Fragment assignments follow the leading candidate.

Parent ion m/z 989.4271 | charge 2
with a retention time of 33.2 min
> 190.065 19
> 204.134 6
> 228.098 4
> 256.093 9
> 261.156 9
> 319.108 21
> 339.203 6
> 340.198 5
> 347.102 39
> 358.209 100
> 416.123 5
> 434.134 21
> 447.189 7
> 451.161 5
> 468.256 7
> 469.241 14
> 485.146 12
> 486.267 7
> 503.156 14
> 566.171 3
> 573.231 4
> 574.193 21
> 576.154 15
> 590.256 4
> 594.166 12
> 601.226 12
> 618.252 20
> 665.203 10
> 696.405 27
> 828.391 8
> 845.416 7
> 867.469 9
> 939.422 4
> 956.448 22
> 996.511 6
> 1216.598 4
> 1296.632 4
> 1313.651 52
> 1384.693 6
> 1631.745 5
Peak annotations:
- y2, 204.134
- y3, 261.156
- y4, 358.209
- y5, 486.267
- y7, 696.405
- y9, 867.469
- y10, 996.511
- y12, 1216.598
- y13, 1313.651
- y14, 1384.693
- y16, 1631.745
- b2, 347.102
- b3, 434.134
- b4, 594.166
- b5, 665.203
- y4-H2O, 340.198
- y5-NH3, 469.241
- y13-NH3, 1296.632
- b3-H2O, 416.123
- b4-H2O, 576.154
- a1, 190.065
- a2, 319.108
- a4, 566.171
- PIQ internal, 339.203
- PGYE internal, 447.189
- PGYEGN internal, 618.252
Peptide: (cam)-C(cam)ESC(cam)APGYEGNPIQPGGK
Reliability: highly likely
Close rivals: nothing close
Modifications: carbamidomethylation on the N-terminus, carbamidomethylation on C1 and carbamidomethylation on C4
Chemical formula: C81H124N24O30S2
Intensity explained: 76%
Bond coverage: 12 of 17
Residues the ladder does not order: C1-E2, G7-Y8, G10-N11, P12-I13, G17-K18

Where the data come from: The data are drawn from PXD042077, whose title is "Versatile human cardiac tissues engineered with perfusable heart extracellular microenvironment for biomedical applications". Taxon: Sus scrofa domesticus. The sample: material: decellularized heart extracellular matrix hydrogel. The proteins were cleaved with trypsin. MS2 spectra: HCD, acquired on Q Exactive HF.